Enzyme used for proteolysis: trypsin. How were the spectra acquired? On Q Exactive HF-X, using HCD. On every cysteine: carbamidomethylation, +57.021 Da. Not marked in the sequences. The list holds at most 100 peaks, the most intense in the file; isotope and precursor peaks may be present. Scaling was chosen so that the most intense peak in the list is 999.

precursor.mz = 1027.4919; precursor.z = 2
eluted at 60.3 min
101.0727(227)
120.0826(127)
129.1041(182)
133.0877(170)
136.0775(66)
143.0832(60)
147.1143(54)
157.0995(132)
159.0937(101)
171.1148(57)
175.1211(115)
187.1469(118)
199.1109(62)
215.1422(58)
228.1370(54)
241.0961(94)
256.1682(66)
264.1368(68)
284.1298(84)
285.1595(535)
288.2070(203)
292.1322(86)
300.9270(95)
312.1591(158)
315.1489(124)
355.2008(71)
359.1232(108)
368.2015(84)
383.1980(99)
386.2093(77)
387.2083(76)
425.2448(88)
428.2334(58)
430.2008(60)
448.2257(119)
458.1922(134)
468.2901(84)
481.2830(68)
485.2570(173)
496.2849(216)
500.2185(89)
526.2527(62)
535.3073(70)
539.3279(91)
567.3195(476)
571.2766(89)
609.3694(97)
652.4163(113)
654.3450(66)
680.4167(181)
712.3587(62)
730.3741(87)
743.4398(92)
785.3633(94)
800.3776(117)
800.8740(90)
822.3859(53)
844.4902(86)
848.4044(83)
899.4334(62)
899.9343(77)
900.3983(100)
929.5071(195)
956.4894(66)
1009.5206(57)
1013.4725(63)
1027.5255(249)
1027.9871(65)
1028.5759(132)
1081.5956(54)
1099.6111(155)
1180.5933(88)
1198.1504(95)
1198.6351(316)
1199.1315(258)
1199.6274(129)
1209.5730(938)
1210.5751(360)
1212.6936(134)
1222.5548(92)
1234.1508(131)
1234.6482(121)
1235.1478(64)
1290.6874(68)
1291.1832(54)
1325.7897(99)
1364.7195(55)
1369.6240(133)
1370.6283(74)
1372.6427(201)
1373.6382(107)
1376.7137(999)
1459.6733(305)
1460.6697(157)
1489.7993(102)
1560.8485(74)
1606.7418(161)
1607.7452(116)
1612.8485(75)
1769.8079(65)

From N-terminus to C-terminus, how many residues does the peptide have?
Residue count: 16.

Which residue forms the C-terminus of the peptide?
R = arginine.

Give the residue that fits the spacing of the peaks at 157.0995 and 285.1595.
The step is 128.0600; glutamine (Q) has residue mass 128.0586 and matches it.

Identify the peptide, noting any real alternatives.
GVQYFSYPTYTFDYFR [very likely]

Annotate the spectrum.
* 175.1211 = y1 +R
* 485.2570 = y3 +YF
* 848.4044 = y6 +TFD
* 1209.5730 = y9 +PTY
* 1372.6427 = y10 +Y
* 1459.6733 = y11 +S
* 1606.7418 = y12 +F
* 1769.8079 = y13 +Y
* 157.0995 = b2 +GV
* 285.1595 = b3 +Q
* 448.2257 = b4 +Y
* 129.1041 = a2
* 101.0727 = Imm-Q
* 120.0826 = Imm-F
* 136.0775 = Imm-Y
* 1210.5751 = y9 isotope
* 1373.6382 = y10 isotope
* 1460.6697 = y11 isotope
* 1607.7452 = y12 isotope